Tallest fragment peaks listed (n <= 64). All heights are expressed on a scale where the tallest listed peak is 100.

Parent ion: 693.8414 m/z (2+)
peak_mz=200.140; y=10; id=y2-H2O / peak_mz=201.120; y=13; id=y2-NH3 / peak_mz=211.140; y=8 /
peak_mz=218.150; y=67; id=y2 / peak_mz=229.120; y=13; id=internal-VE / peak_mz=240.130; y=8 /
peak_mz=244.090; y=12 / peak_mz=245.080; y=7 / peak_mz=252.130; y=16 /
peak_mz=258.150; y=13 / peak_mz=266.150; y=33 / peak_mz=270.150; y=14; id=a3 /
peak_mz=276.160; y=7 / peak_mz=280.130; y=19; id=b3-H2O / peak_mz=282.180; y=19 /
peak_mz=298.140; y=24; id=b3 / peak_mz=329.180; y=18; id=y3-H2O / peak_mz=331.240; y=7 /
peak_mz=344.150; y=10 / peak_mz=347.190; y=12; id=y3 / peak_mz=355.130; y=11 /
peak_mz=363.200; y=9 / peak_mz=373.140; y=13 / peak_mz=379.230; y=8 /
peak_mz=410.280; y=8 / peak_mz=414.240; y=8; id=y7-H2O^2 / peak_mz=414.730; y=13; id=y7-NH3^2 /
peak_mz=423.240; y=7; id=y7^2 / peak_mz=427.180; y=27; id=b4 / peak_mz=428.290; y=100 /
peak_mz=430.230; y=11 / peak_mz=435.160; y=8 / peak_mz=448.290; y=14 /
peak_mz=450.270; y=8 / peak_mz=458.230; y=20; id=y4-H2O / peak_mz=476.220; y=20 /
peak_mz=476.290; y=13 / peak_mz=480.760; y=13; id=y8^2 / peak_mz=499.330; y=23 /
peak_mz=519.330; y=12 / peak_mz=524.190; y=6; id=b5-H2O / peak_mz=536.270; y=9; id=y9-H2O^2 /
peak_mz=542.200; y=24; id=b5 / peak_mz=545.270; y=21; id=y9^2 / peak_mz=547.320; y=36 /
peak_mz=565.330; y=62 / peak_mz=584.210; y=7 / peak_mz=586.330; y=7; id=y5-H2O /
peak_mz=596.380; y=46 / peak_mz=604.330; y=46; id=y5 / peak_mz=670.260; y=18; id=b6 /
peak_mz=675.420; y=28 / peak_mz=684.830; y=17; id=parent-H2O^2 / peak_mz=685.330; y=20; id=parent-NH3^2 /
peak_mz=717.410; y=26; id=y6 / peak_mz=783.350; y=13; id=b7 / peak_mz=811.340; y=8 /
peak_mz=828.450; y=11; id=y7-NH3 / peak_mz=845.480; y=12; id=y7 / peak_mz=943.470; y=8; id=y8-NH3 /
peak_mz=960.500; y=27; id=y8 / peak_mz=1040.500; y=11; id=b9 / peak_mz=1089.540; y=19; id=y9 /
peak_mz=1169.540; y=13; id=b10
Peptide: (pyro)-QSVEDQIKEEAK
Confidence in the match: 0.99
Not ruled out: none in contention
PTMs: cyclisation to pyroglutamate on the N-terminus; Error: +0.6 ppm; Matched intensity: 50%; Bond coverage: 7 of 11; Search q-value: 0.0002; Taxon: Rattus norvegicus; Measured neutral mass: 1385.668 Da; Stretches of unproven order: Q1-V3, K8-E9, A11-K12

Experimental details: Organism of origin: Rattus norvegicus. The protease here was trypsin. Measurements were performed with Q Exactive HF-X as the instrument.